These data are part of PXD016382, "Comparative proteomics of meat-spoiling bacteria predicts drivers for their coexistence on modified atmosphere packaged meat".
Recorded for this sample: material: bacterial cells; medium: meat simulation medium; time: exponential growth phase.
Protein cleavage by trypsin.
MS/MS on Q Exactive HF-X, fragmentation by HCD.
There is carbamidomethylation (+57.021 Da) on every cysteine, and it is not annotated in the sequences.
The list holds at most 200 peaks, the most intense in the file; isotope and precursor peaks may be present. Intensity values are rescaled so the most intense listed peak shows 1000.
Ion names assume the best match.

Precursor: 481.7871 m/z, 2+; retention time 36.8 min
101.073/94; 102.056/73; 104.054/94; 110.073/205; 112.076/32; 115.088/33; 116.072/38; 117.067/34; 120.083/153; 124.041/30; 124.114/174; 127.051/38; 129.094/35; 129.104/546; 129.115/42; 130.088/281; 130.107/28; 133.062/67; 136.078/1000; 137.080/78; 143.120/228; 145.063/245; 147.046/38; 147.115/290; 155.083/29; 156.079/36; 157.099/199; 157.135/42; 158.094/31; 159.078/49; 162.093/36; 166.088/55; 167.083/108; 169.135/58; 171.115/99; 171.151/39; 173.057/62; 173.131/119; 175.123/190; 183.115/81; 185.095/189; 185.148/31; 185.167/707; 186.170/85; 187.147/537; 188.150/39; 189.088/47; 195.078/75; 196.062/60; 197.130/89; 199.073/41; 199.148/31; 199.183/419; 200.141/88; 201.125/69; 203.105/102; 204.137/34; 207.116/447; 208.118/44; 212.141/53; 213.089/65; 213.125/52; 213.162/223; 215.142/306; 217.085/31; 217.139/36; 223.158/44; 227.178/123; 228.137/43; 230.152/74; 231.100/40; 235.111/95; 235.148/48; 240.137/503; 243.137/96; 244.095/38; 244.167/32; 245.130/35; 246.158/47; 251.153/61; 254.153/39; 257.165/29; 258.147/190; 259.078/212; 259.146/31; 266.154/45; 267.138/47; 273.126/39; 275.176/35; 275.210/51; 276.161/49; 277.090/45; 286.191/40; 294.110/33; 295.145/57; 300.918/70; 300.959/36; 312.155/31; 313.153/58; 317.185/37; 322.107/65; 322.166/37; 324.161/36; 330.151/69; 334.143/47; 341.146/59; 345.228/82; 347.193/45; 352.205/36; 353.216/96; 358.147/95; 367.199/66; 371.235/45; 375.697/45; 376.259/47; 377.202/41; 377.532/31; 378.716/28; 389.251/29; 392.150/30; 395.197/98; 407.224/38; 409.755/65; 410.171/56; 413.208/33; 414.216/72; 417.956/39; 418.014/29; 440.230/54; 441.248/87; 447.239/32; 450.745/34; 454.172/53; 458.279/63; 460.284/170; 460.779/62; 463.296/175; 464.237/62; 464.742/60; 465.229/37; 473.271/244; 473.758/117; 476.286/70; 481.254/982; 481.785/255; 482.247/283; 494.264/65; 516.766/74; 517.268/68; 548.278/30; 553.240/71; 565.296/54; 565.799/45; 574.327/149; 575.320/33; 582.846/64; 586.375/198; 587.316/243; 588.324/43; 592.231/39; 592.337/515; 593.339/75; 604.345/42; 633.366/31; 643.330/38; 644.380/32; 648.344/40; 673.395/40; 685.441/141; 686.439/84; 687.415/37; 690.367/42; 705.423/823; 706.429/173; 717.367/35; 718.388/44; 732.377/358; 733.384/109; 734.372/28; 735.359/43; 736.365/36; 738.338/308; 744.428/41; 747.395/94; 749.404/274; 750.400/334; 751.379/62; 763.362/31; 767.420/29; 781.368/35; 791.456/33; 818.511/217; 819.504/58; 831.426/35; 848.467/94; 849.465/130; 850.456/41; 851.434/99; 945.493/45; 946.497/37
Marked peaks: {"147.115": "y1 +K", "275.210": "y2 +K", "376.259": "y3 +T", "463.296": "y4 +S", "592.337": "y5 +E", "705.423": "y6 +L", "353.216": "y6++", "818.511": "y7 +L", "409.755": "y7++", "145.063": "b1 +[Carbamyl]-T", "258.147": "b2 +L", "371.235": "b3 +L", "587.316": "b5 +ES", "129.104": "y1-H2O", "130.088": "y1-NH3", "574.327": "y5-H2O", "575.320": "y5-NH3", "687.415": "y6-H2O", "240.137": "b2-H2O", "117.067": "a1", "230.152": "a2", "473.271": "prec-NH3++", "481.785": "prec++", "317.185": "int STK", "102.056": "E immonium", "130.107": "y1-H2O isotope", "588.324": "b5 isotope", "593.339": "y5 isotope", "706.429": "y6 isotope"}
Proposed sequence: [Carbamyl]-TLLESTKK, probability 0.90
Modified residues: carbamylation on the N-terminus; Formula: C41H75N11O15; Calculated monoisotopic mass: 961.5444 Da; Share of listed intensity explained: 26%; Cleavages seen: 7 of 7; From protein: Large ribosomal subunit protein uL2 (rplB, A0A2R7ZTP0); Location: 32-39; Measured neutral mass: 961.560 Da